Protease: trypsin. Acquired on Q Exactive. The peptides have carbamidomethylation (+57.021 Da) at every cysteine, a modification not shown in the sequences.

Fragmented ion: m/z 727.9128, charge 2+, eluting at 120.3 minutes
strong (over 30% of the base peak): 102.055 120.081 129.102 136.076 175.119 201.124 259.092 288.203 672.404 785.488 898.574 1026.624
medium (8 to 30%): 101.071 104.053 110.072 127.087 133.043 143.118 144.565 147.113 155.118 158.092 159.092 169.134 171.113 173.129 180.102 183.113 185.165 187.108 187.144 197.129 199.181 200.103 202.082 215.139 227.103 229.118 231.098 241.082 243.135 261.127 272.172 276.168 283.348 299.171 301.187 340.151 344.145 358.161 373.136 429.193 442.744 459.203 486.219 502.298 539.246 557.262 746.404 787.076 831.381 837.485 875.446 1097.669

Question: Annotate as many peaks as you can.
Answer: 175.119 y1 +R | 502.298 y4 +EVV | 672.404 y6 +GI | 785.488 y7 +L | 898.574 y8 +I | 1026.624 y9 +Q | 1097.669 y10 +A | 259.092 b2 +EE | 358.161 b3 +V | 557.262 b5 +AQ | 158.092 y1-NH3 | 241.082 b2-H2O | 340.151 b3-H2O | 539.246 b5-H2O | 102.055 a1 | 231.098 a2 | 299.171 internal-VAQ | 101.071 imm. Q

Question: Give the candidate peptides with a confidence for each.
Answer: EEVAQILGIEVVR [secure]